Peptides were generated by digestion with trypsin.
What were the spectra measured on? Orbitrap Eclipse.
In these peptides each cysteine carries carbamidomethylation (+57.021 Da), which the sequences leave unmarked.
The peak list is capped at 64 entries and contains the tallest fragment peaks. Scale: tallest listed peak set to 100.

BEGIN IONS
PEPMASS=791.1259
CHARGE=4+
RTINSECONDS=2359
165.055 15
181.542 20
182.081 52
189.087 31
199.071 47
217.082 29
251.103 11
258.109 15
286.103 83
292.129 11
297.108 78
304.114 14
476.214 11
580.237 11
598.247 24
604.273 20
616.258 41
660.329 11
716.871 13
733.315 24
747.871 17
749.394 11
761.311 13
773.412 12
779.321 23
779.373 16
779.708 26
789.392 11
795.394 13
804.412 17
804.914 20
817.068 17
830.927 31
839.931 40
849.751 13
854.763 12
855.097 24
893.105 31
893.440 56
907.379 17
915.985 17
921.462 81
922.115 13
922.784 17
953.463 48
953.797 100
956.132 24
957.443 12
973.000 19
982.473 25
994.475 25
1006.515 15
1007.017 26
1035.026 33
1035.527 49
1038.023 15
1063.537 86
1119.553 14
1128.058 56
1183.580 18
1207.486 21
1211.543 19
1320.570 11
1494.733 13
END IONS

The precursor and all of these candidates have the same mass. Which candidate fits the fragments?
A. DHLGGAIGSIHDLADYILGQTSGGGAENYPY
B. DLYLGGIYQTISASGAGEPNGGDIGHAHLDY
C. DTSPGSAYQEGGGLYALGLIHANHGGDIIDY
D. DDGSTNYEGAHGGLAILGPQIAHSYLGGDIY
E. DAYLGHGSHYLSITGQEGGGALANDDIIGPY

Candidate C. Number of matched b and y ions: 2 for A, 2 for B, 21 for C, 1 for D and 1 for E.

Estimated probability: 99%
Marked peaks: 182.081 is y1, 297.108 is y2, 1211.543 is y11, 1494.733 is y14, 747.871 is y14^2+, 804.412 is y15^2+, 839.931 is y16^2+, 921.462 is y17^2+, 1006.515 is y19^2+, 1035.026 is y20^2+, 1063.537 is y21^2+, 1128.058 is y22^2+, 953.463 is y28^3+, 982.473 is y29^3+, 217.082 is b2, 304.114 is b3, 616.258 is b7, 779.321 is b8, 907.379 is b9, 1207.486 is b13, 1320.570 is b14, 830.927 is y16-H2O^2+, 1119.553 is y22-NH3^2+, 1183.580 is y23-NH3^2+, 199.071 is b2-H2O, 286.103 is b3-H2O, 598.247 is b7-H2O, 761.311 is b8-H2O, 189.087 is a2, 258.109 is internal QE, 292.129 is internal YQ, 476.214 is internal PGSAY, 604.273 is internal PGSAYQ, 804.914 is y15^2+ isotope, 953.797 is y28^3+ isotope, 1007.017 is y19^2+ isotope, 1035.527 is y20^2+ isotope